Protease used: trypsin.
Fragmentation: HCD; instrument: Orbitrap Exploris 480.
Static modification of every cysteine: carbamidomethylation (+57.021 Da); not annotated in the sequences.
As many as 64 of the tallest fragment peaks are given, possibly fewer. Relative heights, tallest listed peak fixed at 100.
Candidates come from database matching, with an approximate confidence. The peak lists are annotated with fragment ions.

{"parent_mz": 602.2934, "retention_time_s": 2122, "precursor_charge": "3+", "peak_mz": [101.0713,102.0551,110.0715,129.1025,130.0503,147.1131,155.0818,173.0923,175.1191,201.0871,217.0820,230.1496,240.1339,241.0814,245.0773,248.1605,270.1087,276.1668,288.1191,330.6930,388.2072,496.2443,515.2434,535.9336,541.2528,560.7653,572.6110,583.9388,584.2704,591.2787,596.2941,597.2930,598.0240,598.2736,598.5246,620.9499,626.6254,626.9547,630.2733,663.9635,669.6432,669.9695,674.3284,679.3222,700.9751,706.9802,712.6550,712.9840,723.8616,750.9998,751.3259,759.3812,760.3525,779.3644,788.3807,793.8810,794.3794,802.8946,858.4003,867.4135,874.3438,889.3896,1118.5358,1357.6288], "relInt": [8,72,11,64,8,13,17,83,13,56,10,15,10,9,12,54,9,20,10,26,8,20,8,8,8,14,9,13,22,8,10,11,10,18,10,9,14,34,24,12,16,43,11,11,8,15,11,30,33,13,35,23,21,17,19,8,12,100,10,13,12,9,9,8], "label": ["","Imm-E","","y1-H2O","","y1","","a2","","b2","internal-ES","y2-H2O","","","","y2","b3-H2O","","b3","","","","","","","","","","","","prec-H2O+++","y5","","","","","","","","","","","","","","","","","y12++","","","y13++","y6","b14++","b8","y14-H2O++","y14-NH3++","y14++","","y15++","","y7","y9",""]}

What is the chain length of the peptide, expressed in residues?
The peptide has 16 residues.

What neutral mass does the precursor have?
Computed: 1803.858 Da. Method: (m/z − 1.00728) × 3.

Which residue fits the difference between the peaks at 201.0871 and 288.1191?
The gap equals 87.0320 and corresponds to serine (S), which has a residue mass of 87.0320.

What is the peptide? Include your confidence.
AESAAEKTKEYAYDTK (0.99)

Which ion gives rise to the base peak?
The peak at m/z 802.8946 is assigned to y14++, which represents the last 14 residues (SAAEKTKEYAYDTK), charge 2+.

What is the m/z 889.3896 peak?
Ion y7 is the peak at m/z 889.3896: the last 7 residues (EYAYDTK), charge 1+.